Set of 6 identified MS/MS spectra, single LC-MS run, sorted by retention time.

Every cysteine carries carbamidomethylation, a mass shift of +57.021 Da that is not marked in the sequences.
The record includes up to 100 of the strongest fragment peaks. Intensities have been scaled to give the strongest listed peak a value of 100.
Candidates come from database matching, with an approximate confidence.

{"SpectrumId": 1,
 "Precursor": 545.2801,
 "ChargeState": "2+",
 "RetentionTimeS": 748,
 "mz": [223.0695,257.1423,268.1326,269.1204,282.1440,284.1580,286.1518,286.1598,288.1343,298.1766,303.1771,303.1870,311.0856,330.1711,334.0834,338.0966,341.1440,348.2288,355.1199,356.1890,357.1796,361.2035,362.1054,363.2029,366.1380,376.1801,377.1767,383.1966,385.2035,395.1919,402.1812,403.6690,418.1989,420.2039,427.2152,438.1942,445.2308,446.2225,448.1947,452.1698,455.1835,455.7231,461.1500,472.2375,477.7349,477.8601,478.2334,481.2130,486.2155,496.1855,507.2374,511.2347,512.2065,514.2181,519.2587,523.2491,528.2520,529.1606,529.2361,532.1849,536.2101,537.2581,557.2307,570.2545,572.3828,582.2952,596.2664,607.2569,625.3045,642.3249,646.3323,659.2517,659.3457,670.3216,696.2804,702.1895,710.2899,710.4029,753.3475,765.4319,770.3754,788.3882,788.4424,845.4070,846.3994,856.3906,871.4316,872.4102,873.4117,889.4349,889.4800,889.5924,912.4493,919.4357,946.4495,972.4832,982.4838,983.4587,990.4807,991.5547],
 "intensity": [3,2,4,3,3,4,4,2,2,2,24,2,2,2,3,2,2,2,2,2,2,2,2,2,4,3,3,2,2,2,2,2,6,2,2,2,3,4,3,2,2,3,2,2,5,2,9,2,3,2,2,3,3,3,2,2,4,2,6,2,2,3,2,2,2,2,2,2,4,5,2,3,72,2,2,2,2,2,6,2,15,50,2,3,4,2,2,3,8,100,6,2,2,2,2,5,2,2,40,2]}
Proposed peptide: VTTELQDQR
Estimated confidence: 0.98
Matched intensity: 62%; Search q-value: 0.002; From protein: Pentraxin family member (LOC113092817, A0A6P6P0X4); Observed mass: 1088.546 Da
What each peak is:
y2 303.18
y3 418.20
y5 659.35
y6 788.39
y7 889.43
y8 990.48
y2-NH3 286.15
y4-H2O 528.25
y4-NH3 529.24
y5-NH3 642.32
y6-H2O 770.38
y7-H2O 871.43
y7-NH3 872.41
b3-H2O 284.16
int TTEL 445.23
int TELQ 472.24
int ELQD 486.22

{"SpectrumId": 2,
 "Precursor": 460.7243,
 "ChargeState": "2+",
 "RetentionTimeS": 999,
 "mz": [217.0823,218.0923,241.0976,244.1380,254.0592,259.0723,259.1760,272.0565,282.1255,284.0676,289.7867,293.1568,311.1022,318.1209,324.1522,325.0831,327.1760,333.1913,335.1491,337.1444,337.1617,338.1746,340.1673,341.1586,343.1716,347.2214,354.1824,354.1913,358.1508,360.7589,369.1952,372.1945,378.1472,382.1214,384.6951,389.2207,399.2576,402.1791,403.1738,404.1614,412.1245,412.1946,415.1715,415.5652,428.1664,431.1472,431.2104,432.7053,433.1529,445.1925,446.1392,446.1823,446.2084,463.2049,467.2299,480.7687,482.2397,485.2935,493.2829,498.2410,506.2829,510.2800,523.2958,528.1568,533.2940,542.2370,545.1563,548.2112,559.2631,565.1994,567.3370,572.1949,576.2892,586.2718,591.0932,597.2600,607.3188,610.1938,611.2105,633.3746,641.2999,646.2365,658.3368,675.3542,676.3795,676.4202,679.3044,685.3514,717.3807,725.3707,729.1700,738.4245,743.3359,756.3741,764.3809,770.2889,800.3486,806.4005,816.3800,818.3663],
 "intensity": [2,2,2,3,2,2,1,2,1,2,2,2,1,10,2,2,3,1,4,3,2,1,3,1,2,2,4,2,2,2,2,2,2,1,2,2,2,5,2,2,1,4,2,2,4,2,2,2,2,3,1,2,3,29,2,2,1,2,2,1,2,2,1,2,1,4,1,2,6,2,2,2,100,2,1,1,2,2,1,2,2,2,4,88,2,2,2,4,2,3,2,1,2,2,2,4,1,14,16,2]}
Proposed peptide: NMVLQCR
Estimated confidence: 0.95
Matched intensity: 59%; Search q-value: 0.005; Observed mass: 919.434 Da
What each peak is:
y2 335.15
y3 463.20
y4 576.29
y5 675.35
y6 806.40
y2-NH3 318.12
y3-H2O 445.19
y3-NH3 446.18
y4-NH3 559.26
y5-NH3 658.34
a2 218.09
int LQC 402.18

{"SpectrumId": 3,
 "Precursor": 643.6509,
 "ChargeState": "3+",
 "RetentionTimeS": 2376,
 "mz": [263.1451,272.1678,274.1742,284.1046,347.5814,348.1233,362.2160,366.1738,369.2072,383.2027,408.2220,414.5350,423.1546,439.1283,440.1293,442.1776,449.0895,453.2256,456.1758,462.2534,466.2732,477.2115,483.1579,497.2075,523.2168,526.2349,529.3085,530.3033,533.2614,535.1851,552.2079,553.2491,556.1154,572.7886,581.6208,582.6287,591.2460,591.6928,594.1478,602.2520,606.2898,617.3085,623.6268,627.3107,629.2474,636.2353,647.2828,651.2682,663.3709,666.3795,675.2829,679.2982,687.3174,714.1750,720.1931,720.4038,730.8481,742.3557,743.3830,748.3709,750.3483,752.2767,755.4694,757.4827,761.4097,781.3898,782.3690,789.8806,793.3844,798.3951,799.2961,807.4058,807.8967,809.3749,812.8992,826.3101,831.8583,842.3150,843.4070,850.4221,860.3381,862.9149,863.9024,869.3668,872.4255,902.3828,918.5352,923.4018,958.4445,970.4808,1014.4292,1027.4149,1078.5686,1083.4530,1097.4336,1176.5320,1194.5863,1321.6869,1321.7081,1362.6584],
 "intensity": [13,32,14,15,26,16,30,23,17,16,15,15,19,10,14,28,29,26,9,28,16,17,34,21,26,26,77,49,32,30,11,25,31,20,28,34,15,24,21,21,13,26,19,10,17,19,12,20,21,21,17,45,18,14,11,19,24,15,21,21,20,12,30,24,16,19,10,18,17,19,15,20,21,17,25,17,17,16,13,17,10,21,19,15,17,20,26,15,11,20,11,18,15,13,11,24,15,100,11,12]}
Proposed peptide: SVEEYKDCYLLKEPR
Estimated confidence: 0.85
Matched intensity: 18%; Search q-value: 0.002; Observed mass: 1927.931 Da
What each peak is:
y2 272.17
y4 529.31
y6 755.47
y7 918.54
y8 1078.57
y10 1321.69
y12^2 807.41
y3-H2O 383.20
y12-H2O^2 798.40
y13-H2O^2 862.91
b8-H2O^2 497.21

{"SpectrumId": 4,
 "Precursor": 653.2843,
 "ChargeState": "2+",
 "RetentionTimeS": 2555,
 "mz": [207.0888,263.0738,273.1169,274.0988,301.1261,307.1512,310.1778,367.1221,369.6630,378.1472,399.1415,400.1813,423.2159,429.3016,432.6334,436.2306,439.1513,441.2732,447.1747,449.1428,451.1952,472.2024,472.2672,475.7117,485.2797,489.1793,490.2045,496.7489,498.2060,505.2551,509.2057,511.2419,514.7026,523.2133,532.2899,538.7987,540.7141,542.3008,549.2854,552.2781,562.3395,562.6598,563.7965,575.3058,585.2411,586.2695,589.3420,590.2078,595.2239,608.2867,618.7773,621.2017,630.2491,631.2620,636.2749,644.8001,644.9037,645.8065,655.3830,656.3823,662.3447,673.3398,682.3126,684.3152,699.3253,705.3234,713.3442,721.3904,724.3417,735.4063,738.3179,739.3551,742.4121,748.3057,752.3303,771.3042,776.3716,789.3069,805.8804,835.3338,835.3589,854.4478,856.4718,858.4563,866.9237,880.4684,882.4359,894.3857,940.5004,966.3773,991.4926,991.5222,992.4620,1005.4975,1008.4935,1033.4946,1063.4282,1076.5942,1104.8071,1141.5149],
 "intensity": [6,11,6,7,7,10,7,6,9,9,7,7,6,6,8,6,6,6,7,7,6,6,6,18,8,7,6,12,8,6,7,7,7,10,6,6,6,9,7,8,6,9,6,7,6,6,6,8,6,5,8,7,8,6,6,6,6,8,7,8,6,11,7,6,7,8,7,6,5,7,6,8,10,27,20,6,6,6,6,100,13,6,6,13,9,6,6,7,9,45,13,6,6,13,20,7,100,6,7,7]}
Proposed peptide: EIPMSYSCYR
Estimated confidence: 0.95
Matched intensity: 30%; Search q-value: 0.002; From protein: Complement C3-like (LOC113065133, A0A6P6M5W1); Observed mass: 1304.554 Da
What each peak is:
y3 498.21
y4 585.24
y5 748.31
y6 835.33
y7 966.38
y8 1063.43
y8-H2O^2 523.21
Apparently also in the isolation window: NWM[Oxidation]NSLGVNPR/2 at m/z 652.31, with b2 301.13, y4 485.28, y5 542.30, y6 655.38, y7 742.41

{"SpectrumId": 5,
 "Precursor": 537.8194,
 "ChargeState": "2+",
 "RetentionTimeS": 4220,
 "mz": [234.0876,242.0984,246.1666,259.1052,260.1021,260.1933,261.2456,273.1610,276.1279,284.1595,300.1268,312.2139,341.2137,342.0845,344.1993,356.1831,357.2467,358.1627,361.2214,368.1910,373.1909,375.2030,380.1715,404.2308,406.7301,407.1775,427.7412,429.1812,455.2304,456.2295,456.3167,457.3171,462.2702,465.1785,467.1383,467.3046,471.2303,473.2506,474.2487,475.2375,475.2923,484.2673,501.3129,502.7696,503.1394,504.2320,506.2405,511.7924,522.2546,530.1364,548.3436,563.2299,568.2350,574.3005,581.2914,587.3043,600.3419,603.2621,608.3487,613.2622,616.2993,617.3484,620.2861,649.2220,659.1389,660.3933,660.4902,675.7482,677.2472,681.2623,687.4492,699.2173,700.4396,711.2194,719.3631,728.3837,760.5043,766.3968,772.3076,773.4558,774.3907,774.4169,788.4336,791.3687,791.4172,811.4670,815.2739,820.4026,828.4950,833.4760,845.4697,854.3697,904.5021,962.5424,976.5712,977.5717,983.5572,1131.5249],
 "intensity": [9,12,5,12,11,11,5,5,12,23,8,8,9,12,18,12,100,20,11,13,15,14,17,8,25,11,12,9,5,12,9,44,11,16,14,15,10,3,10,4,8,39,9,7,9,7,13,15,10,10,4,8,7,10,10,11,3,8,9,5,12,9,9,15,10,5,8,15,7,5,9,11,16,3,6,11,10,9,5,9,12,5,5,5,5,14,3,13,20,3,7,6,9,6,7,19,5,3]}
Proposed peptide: VFQMLVPIK
Estimated confidence: 0.85
Matched intensity: 18%; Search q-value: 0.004; From protein: Dystroglycan 1 (dag1, A0A6P6J6W0); Observed mass: 1073.624 Da
What each peak is:
y2 260.19
y3 357.25
y4 456.32
y6 700.44
y7 828.50
b3 375.20
b4 506.24
y7-NH3 811.47

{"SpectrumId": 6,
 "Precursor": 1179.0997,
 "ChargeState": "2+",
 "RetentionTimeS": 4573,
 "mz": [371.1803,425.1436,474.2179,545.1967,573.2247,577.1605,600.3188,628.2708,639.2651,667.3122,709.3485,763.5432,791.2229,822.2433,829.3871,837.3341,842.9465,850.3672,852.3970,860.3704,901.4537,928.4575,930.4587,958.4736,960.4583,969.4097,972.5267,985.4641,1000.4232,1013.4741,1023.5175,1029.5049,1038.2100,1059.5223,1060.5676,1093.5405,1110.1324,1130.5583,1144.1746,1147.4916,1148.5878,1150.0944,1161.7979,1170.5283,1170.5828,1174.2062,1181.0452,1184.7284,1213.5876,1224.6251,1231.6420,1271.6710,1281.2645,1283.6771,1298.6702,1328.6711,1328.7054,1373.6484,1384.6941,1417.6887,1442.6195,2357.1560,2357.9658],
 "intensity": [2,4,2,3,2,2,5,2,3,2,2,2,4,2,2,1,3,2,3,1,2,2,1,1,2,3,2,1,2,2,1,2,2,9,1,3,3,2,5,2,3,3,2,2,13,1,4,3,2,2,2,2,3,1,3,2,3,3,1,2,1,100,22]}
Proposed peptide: VIAMQGNDVTVGITPDAGCIIGR
Estimated confidence: 0.90
Matched intensity: 14%; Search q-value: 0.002; From protein: protein-glutamine gamma-glutamyltransferase (LOC113042211, A0A6P6JEP3); Observed mass: 2356.185 Da
What each peak is:
y9 958.47
y10 1059.52
y13 1328.71
b6 600.32
b8 829.39
b9 928.46
b10 1029.50
b13 1298.67
parent-NH3^2 1170.58

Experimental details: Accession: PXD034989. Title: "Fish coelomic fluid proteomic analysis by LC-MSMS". Proteins were proteolysed with trypsin. Spectrometer: timsTOF Pro.